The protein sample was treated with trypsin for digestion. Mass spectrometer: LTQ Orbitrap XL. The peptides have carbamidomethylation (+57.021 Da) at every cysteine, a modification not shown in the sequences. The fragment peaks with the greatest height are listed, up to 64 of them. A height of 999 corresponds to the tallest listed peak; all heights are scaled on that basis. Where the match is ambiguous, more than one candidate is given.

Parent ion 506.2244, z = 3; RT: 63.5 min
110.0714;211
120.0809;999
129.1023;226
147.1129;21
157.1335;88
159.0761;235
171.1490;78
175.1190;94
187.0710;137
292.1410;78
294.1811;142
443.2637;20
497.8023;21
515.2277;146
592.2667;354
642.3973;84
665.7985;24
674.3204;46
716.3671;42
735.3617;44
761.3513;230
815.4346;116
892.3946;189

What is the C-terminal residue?
R, that is, arginine.

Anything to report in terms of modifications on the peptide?
No modification to report.

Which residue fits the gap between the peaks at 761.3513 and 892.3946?
The gap amounts to 131.0433; the matching residue is methionine (M) at residue mass 131.0405.

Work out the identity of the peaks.
175.1190 -> y(1) | 674.3204 -> y(6) | 761.3513 -> y(7) | 892.3946 -> y(8) | 515.2277 -> y(9)^2+ | 592.2667 -> y(11)^2+ | 665.7985 -> y(12)^2+ | 187.0710 -> b(2) | 159.0761 -> a(2) | 292.1410 -> int(PGH) | 110.0714 -> immonium H | 120.0809 -> immonium F

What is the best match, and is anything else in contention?
DAFPGHMSGGEQQR
How sure: almost certain
Alternatives: none found

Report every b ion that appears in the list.
b2.

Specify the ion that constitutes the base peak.
m/z 120.0809 is identified as immonium F, representing the immonium ion of phenylalanine.

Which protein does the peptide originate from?
Histidine lysine / arginine / ornithine ABC transporter-ATP binding subunit (hisP, Q88EI0), residues 144 to 157.

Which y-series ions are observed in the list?
y1, y6, y7, y8, y9, y11 and y12.